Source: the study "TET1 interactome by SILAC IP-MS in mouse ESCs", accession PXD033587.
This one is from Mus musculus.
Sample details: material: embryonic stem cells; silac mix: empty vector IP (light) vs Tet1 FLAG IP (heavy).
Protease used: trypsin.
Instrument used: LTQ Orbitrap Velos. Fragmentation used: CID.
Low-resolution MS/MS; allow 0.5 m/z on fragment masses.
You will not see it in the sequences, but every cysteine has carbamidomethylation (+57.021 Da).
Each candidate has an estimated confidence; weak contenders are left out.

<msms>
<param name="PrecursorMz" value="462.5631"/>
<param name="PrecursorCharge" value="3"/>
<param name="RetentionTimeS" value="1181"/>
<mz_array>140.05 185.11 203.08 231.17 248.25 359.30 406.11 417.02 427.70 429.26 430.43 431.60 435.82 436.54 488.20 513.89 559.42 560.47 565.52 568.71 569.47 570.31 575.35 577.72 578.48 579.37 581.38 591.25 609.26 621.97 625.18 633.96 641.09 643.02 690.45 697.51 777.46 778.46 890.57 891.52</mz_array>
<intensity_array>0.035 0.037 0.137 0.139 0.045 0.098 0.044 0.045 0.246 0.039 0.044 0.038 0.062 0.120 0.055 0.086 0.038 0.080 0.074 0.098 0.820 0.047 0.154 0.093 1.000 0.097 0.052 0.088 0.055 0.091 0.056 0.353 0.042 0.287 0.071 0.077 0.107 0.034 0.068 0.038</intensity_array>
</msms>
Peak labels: 359.30 is y3, 488.20 is y4, 575.35 is y5, 690.45 is y6, 777.46 is y7, 890.57 is y8, 513.89 is y9++, 578.48 is y10++, 643.02 is y11++, 231.17 is b2, 609.26 is b5, 569.47 is y10-H2O++, 633.96 is y11-H2O++, 203.08 is a2, 581.38 is a5, 778.46 is y7 13C, 891.52 is y8 13C
Likeliest peptide: TEEK[+8.0142]ISDSEGFK[+8.0142]
Assignment confidence: very high, 99%
Mods: a heavy SILAC label on K4 and a heavy SILAC label on K12; Chemical formula: C46[13C]12H92N10[15N]4O24; Monoisotopic mass: 1384.6693 Da; Precursor error: -1.3 ppm; Share of listed intensity explained: 68%; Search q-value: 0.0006; Neutral mass: 1384.667 Da